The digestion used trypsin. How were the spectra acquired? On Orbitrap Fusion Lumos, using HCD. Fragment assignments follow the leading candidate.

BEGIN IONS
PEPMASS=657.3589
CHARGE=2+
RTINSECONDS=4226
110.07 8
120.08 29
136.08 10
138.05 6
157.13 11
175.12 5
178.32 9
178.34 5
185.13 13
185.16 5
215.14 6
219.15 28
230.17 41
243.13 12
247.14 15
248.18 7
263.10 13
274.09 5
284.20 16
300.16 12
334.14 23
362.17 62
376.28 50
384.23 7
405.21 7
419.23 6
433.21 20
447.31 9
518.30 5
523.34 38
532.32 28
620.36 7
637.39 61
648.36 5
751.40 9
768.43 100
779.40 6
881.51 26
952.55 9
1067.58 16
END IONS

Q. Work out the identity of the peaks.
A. 120.08 = imm. F, 157.13 = internal AI-CO, 185.13 = internal AI, 219.15 = a2, 230.17 = intact tag, 247.14 = b2, 263.10 = internal FD, 300.16 = internal DAI, 334.14 = internal FDA, 362.17 = b3, 376.28 = y1, 405.21 = a4, 433.21 = b4, 523.34 = y2, 620.36 = y3-NH3, 637.39 = y3, 648.36 = prec-H2O(2+), 751.40 = y4-NH3, 768.43 = y4, 881.51 = y5, 952.55 = y6, 1067.58 = y7

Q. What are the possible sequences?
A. VFDAIMNFK(tmt) (prob. 99%)

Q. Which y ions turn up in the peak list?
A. y1, y2, y3, y4, y5, y6 and y7.

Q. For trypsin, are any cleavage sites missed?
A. Zero.

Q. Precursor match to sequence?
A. From the calculated m/z, 657.3599, an error of -1.5 ppm follows.